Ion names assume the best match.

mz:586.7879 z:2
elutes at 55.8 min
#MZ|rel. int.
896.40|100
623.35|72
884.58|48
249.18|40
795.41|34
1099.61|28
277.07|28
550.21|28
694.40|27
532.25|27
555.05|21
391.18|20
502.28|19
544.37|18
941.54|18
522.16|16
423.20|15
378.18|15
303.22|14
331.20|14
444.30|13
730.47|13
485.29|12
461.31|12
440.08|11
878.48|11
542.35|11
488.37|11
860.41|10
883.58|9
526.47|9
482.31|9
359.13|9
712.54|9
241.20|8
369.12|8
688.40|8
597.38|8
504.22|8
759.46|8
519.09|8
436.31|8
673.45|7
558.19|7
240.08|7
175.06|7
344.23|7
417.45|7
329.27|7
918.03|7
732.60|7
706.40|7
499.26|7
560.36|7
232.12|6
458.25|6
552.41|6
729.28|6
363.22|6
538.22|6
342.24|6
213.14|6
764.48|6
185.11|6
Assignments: 175.06: y1; 391.18: y3; 522.16: y4; 623.35: y5; 694.40: y6; 795.41: y7; 896.40: y8; 277.07: b2; 378.18: b3; 550.21: b5; 504.22: y4-H2O; 878.48: y8-H2O; 461.31: b4-H2O; 532.25: b5-H2O; 764.48: b7-H2O; 249.18: a2
Proposed sequence: IYTTATMSER (prob. 99%)
Monoisotopic mass: 1171.5543 Da
Precursor error: +5.9 ppm
Explained intensity: 47%
Cleavages seen: 7 of 9
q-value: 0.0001
From protein: Ysine decarboxylase-like protein (CGC20_37650, A0A3Q8IDZ9)
Order not fixed by the main ion series: I1-Y2, S8-E9

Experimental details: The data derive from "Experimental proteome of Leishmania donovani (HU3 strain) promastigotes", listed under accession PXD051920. organism=Leishmania donovani. Sample details: strain: HU3; material: promastigote cells; time: mid-logarithmic growth phase; medium: RPMI with 10% fetal bovine serum and hemin. Cleavage enzyme: trypsin. Acquisition instrument: LTQ Orbitrap Velos. MS2 resolution: low (0.5 m/z tolerance).